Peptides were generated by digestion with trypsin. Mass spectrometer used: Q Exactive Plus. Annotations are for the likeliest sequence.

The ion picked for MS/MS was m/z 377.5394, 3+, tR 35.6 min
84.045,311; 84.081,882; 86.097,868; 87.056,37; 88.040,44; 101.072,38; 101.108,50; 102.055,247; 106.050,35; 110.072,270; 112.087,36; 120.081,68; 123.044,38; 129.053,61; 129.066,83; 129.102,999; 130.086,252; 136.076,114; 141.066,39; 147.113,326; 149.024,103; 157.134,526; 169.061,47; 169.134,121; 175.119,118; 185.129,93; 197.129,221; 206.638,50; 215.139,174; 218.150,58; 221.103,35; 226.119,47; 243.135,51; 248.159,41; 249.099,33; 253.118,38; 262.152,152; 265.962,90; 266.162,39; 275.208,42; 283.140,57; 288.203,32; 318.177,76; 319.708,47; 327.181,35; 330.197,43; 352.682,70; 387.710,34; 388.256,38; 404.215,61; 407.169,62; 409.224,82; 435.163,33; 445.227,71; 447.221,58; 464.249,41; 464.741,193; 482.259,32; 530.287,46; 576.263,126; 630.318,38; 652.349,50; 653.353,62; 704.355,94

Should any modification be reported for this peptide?
No modification to report.

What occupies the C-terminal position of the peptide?
The residue is lysine (K).

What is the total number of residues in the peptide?
10 residues in total.

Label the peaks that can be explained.
84.045 immonium E-H2O
84.081 immonium K-NH3
86.097 immonium L/I
87.056 immonium N
101.108 immonium K
102.055 immonium E
129.102 y1-H2O
130.086 y1-NH3
147.113 y1
157.134 a2
185.129 b2
318.177 y3
352.682 y6(2+)
409.224 y7(2+)
447.221 y4
464.741 y8-H2O(2+)
530.287 y9(2+)
576.263 y5
704.355 y6

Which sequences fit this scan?
ALELKEEGNK
Posterior probability: 99%
Not ruled out: none found

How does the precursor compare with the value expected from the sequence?
Error in ppm: -1.4 (calculated m/z 377.5399).